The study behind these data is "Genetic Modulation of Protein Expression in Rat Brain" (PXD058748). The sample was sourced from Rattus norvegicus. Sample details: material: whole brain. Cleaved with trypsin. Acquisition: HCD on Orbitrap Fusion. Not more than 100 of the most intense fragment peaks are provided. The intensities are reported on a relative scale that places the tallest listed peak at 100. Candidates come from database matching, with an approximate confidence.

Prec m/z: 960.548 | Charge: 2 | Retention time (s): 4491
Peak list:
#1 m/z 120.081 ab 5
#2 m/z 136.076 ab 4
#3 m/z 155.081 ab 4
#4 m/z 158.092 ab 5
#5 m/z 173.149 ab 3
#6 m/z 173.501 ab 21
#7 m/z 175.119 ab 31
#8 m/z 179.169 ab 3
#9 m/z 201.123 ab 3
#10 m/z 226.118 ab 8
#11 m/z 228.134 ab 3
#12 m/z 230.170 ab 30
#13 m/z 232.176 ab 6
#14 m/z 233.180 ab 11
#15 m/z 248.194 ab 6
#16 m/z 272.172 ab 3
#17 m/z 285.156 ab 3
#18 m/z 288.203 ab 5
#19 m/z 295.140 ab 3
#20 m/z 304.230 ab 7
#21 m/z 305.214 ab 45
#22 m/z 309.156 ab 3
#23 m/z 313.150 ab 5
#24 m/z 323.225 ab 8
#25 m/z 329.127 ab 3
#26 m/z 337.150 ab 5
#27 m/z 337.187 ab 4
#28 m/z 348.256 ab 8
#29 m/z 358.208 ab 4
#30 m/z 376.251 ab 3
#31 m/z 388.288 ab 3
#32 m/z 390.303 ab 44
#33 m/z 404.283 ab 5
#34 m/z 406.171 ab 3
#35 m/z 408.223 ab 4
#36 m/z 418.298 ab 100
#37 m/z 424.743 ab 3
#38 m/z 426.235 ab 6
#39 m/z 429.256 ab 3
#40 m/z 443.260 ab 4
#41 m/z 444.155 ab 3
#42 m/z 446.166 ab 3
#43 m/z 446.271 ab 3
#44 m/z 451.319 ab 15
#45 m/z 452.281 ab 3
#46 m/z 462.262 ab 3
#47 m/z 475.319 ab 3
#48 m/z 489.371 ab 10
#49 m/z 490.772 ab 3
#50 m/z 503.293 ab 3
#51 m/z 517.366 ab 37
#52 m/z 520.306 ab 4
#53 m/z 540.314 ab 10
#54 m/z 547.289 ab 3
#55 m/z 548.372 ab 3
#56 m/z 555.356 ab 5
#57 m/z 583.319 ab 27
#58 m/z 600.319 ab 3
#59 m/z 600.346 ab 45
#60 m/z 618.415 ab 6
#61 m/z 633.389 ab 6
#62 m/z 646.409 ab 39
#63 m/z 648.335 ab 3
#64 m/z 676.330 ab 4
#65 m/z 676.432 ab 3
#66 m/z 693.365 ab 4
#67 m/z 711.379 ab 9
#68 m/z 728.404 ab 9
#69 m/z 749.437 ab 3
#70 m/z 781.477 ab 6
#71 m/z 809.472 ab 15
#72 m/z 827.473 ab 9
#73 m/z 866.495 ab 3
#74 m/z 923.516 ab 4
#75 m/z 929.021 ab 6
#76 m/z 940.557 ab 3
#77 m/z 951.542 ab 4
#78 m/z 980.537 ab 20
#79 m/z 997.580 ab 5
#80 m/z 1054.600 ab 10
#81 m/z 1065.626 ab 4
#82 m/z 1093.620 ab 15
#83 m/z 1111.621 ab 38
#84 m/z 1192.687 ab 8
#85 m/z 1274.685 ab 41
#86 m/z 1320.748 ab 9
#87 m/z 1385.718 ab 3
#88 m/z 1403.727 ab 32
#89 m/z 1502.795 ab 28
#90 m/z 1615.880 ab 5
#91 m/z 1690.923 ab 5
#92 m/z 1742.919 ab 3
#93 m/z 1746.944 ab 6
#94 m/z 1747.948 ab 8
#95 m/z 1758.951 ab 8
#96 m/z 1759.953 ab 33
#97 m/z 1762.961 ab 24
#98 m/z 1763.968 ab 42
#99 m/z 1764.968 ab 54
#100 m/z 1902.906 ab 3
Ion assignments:
b1+ 418.298
y6+ 600.346
whole tag 305.214
a1+ 390.303
y13+ 1274.685
b3+ 646.409
y12+ 1111.621
b2+ 517.366
y14+ 1403.727
y1+ 175.119
y15+ 1502.795
y6-NH3+ 583.319
b7+ 980.537
b8+ 1093.620
b4+ 809.472
a2+ 489.371
y11+ 1054.600
y7+ 728.404
y7-NH3+ 711.379
b10+ 1320.748
y8+ 827.473
b9+ 1192.687
int QP 226.118
a4+ 781.477
a3+ 618.415
int PGASL 426.235
y1-NH3+ 158.092
y2+ 288.203
int PGAS 313.150
y10+ 997.580
a8+ 1065.626
y3-NH3+ 358.208
precursor-H2O++ 951.542
int PG 155.081
imm(Y) 136.076
y14-H2O++ 693.365
b6+ 923.516
int GGGL 285.156
int SL 201.123
b5+ 866.495
y14-H2O+ 1385.718
y5+ 503.293
y4+ 446.271
y9+ 940.557
int VQ 228.134
Best candidate: [TMTpro]-LVEYGGGLVQPGASLR (confidence 0.99)
Elemental formula: C80[13C]7H143N21[15N]2O25
Monoisotopic mass: 1919.0801 Da
Backbone bonds with an ion: 14 of 15
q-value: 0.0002
Precursor neutral mass: 1919.081 Da
Stretches of unproven order: A13-S14